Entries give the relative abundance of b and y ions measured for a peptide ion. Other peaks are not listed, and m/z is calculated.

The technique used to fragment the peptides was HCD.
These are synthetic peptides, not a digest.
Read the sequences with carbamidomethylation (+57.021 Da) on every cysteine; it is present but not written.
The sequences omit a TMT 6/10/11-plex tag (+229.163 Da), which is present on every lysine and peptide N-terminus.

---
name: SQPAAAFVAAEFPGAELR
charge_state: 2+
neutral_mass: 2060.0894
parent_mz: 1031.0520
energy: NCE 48
peaks:
  175.119: 53  # y1
  288.203: 46  # y2
  317.202: 100  # b1
  445.261: 71  # b2
  488.283: 3  # y4
  542.314: 8  # b3
  545.304: 2  # y5
  613.351: 29  # b4
  642.357: 19  # y6
  684.388: 29  # b5
  755.425: 37  # b6
  789.425: 17  # y7
  902.493: 15  # b7
  989.505: 3  # y9
  1001.562: 5  # b8
  1060.542: 5  # y10
  1072.599: 2  # b9
  1306.679: 2  # y12
  1616.843: 3  # y16

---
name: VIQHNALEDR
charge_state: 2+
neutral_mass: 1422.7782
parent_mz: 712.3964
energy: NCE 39
peaks:
  175.119: 100  # y1
  290.146: 55  # y2
  329.239: 87  # b1
  411.245: 65  # b5^2+
  419.188: 8  # y3
  427.709: 4  # y7^2+
  442.323: 44  # b2
  446.764: 61  # b6^2+
  503.306: 9  # b7^2+
  532.273: 7  # y4
  548.281: 3  # y9^2+
  567.827: 7  # b8^2+
  570.381: 54  # b3
  603.310: 12  # y5
  625.341: 5  # b9^2+
  707.440: 20  # b4
  717.353: 21  # y6
  821.483: 16  # b5
  854.411: 28  # y7
  892.520: 13  # b6
  982.470: 22  # y8
  1005.604: 6  # b7
  1095.554: 49  # y9
  1134.647: 9  # b8
  1249.674: 23  # b9

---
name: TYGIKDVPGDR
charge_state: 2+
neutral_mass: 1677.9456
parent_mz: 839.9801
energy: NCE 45
peaks:
  175.119: 75  # y1
  290.146: 4  # y2
  331.218: 27  # b1
  347.167: 2  # y3
  444.220: 44  # y4
  494.281: 13  # b2
  511.326: 3  # b5^2+
  543.289: 100  # y5
  551.303: 27  # b3
  568.839: 29  # b6^2+
  658.315: 5  # y6
  664.387: 14  # b4
  1021.645: 3  # b5
  1136.672: 13  # b6

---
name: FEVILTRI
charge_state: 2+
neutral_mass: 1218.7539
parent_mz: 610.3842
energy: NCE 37
peaks:
  132.102: 6  # y1
  288.203: 6  # y2
  377.239: 22  # b1
  389.251: 8  # y3
  502.335: 12  # y4
  506.281: 49  # b2
  544.837: 39  # b7^2+
  605.350: 83  # b3
  615.419: 11  # y5
  714.487: 26  # y6
  718.434: 100  # b4
  831.518: 46  # b5
  843.530: 29  # y7
  932.565: 20  # b6

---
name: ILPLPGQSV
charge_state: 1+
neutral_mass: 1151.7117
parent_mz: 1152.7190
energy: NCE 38
peaks:
  118.086: 1  # y1
  205.118: 2  # y2
  333.177: 3  # y3
  343.254: 100  # b1
  390.198: 1  # y4
  456.338: 93  # b2
  487.251: 33  # y5
  553.391: 18  # b3
  600.335: 2  # y6
  666.475: 17  # b4
  697.388: 2  # y7

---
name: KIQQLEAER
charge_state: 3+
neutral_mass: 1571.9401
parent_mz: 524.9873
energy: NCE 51
peaks:
  175.119: 100  # y1
  294.218: 29  # b1^2+
  304.162: 8  # y2
  350.760: 26  # b2^2+
  375.199: 36  # y3
  414.789: 72  # b3^2+
  478.818: 46  # b4^2+
  504.241: 12  # y4
  535.360: 9  # b5^2+
  587.428: 16  # b1
  599.882: 8  # b6^2+
  617.325: 16  # y5
  700.512: 3  # b2
  745.384: 9  # y6
  828.571: 8  # b3
  873.442: 7  # y7
  986.527: 13  # y8